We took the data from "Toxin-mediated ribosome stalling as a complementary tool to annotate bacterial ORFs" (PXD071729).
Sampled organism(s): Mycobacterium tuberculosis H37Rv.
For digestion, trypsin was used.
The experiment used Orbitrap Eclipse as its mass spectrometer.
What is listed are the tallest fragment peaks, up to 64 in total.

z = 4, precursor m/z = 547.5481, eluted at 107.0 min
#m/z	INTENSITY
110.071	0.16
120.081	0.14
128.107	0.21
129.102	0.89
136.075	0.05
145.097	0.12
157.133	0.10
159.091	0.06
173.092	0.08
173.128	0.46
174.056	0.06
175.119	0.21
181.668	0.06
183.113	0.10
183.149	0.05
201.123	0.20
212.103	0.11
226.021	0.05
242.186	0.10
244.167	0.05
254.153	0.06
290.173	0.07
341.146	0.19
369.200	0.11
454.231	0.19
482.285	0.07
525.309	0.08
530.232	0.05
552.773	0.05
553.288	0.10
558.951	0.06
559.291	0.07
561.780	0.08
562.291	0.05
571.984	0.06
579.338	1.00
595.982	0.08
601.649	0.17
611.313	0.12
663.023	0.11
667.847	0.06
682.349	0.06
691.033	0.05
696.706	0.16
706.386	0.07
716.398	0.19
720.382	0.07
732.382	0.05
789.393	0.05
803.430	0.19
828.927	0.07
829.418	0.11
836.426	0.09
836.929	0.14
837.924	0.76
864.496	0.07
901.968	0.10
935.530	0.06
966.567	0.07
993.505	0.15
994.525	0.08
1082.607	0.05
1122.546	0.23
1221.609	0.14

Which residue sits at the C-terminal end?
Residue: arginine (R).

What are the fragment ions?
175.119 (y1 +R) | 369.200 (y3 +GH) | 482.285 (y4 +L) | 579.338 (y5 +P) | 290.173 (y5(2+)) | 716.398 (y6 +H) | 803.430 (y7 +S) | 993.505 (y8 +W[Trp->Kynurenin]) | 1122.546 (y9 +E) | 561.780 (y9(2+)) | 1221.609 (y10 +V) | 611.313 (y10(2+)) | 667.847 (y11(2+) +L) | 732.382 (y12(2+) +E) | 789.393 (y13(2+) +N) | 837.924 (y14(2+) +P) | 558.951 (y14(3+)) | 901.968 (y15(2+) +K) | 601.649 (y15(3+)) | 663.023 (y17(3+) +AL) | 696.706 (y18(3+) +T) | 201.123 (b2 +VT) | 966.567 (b9) | 552.773 (y9-H2O(2+)) | 828.927 (y14-H2O(2+)) | 829.418 (y14-NH3(2+)) | 183.113 (b2-H2O) | 254.153 (b3-H2O) | 173.128 (a2) | 244.167 (a3) | 145.097 (int. TA-CO) | 173.092 (int. TA) | 212.103 (int. PN) | 242.186 (int. LK) | 341.146 (int. PNE) | 454.231 (int. PNEL) | 110.071 (imm(H)) | 159.091 (imm(W)) | 559.291 (y14(3+) 13C)

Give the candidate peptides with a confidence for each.
VTALKPNELVEW[Trp->Kynurenin]SHPLGHR
Match confidence: fairly confident, 90%

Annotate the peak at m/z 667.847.
m/z 667.847 is assigned as y11(2+), that is, the last 11 residues (LVEWSHPLGHR), charge 2+.

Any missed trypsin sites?
Zero missed sites.

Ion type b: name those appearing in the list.
b2 and b9.

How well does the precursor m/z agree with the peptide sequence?
Taking 547.5472 as the calculated m/z, the error equals +1.7 ppm.